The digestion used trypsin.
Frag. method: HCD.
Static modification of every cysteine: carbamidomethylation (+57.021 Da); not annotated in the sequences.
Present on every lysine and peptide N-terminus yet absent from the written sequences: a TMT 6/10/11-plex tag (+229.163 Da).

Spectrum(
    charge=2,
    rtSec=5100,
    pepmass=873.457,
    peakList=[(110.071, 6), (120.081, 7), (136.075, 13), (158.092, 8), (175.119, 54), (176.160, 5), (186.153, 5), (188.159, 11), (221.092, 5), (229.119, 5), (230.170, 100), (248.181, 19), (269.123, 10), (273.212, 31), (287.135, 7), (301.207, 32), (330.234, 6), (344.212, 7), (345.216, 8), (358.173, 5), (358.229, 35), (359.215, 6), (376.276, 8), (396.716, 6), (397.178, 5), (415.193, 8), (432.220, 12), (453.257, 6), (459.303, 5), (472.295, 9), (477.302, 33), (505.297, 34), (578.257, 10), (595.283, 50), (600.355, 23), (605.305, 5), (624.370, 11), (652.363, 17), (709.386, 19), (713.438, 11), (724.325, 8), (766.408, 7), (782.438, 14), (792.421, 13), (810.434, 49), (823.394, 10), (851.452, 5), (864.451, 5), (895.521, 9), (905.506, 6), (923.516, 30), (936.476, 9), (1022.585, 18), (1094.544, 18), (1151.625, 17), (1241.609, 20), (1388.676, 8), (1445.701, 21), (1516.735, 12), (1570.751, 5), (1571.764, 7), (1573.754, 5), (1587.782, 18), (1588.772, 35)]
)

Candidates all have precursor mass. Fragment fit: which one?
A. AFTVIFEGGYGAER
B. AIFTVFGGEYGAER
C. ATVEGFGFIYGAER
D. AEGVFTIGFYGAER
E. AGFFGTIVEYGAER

The peptide is AGFFGTIVEYGAER (E). b and y ions matched to peaks: 7 for A, 9 for B, 7 for C, 7 for D and 19 for E.

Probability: 0.99
What each peak is: immonium F 120.081, immonium Y 136.075, y1-NH3 158.092, y1 175.119, int YG 221.092, int VE 229.119, cleaved tag 230.170, a1 273.212, y2-NH3 287.135, b1 301.207, a2 330.234, y3-NH3 358.173, b2 358.229, y4-NH3 415.193, y4 432.220, a3 477.302, b3 505.297, y5-NH3 578.257, y5 595.283, a4 624.370, b4 652.363, b5 709.386, y6 724.325, a6 782.438, b6-H2O 792.421, b6 810.434, y7 823.394, parent-H2O^2 864.451, a7 895.521, b7-H2O 905.506, b7 923.516, y8 936.476, b8 1022.585, y10 1094.544, b9 1151.625, y11 1241.609, y12 1388.676, y13 1445.701